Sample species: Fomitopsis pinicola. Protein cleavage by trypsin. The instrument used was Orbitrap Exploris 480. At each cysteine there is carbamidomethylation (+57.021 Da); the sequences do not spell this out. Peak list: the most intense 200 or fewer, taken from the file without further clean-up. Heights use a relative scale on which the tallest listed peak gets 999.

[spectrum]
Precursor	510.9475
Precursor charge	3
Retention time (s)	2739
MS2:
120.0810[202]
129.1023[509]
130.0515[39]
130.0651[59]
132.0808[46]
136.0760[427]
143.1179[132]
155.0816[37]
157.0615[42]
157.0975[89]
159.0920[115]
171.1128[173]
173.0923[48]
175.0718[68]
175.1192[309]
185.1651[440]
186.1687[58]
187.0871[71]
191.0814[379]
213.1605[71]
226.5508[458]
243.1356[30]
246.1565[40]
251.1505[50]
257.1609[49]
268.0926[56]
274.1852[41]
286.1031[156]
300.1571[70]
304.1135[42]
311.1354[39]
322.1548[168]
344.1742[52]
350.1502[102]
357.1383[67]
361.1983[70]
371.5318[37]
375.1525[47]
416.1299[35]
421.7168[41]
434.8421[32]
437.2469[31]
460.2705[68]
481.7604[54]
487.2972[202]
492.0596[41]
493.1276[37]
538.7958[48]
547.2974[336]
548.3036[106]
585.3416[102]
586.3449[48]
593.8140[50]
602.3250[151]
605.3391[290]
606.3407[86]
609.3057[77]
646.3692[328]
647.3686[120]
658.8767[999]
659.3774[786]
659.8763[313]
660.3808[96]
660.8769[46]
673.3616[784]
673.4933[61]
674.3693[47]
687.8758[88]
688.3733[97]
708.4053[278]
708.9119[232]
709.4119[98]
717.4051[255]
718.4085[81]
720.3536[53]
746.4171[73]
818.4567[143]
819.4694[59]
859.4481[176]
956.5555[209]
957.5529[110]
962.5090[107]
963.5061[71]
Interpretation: GVGLELGGKDPAYVR
Confidence: high, 99%
Elemental formula: C68H111N19O21
Precursor mass error: +0.3 ppm
Bonds covered: 7 of 14
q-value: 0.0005
Peak identities:
a2: 129.1023
Imm-Y: 136.0760
y1: 175.1192
y5: 605.3391
y9: 962.5090
y13^2 iso1: 688.3733
b2: 157.0975
y13^2: 687.8758
y5 iso1: 606.3407
y9 iso1: 963.5061
internal GLE: 300.1571
y9^2: 481.7604
y6: 720.3536
y11-18^2: 593.8140
y2-17: 257.1609
b12-18^2: 538.7958
y2: 274.1852
y3: 437.2469